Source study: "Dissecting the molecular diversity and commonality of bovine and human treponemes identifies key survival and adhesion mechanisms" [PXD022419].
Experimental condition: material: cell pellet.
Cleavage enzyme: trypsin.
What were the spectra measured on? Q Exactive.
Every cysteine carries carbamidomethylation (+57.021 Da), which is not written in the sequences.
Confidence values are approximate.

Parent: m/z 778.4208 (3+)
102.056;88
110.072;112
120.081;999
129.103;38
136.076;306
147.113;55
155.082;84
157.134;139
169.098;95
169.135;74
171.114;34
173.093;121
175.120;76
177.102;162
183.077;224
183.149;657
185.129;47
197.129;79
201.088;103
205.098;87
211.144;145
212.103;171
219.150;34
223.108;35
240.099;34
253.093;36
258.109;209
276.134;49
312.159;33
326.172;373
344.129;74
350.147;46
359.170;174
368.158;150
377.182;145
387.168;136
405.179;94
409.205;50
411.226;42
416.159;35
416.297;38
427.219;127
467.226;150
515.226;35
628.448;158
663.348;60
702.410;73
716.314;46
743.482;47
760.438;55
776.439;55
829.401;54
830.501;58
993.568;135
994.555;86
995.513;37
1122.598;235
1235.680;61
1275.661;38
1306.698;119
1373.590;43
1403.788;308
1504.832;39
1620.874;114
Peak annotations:
y1	147.113
y3	416.297
y5	628.448
y6	743.482
y7	830.501
y8	993.568
y9	1122.598
y10	1235.680
y12	1403.788
y12^2	702.410
y13	1504.832
b2	201.088
b3	258.109
b4	405.179
b8	829.401
y1-H2O	129.103
b2-H2O	183.077
b3-H2O	240.099
b4-H2O	387.168
a1	102.056
a2	173.093
a4	377.182
internal AL-CO	157.134
internal PA	169.098
internal VP-CO	169.135
internal GF-CO	177.102
internal PI-CO	183.149
internal AL	185.129
internal VP	197.129
internal GF	205.098
internal PI	211.144
internal AGF	276.134
internal PID	326.172
internal PALE	411.226
internal PIDT	427.219
F immonium	120.081
Y immonium	136.076
Best hit: EAGFVPIDTPALEYSDVLLRK - high, 99%
Modifications: none
Elemental formula: C107H169N25O33
Calculated monoisotopic mass: 2332.2315 Da
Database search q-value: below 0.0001
Protein match: Histidine--tRNA ligase (hisS, A0AAE6M688)
Measured neutral mass: 2332.241 Da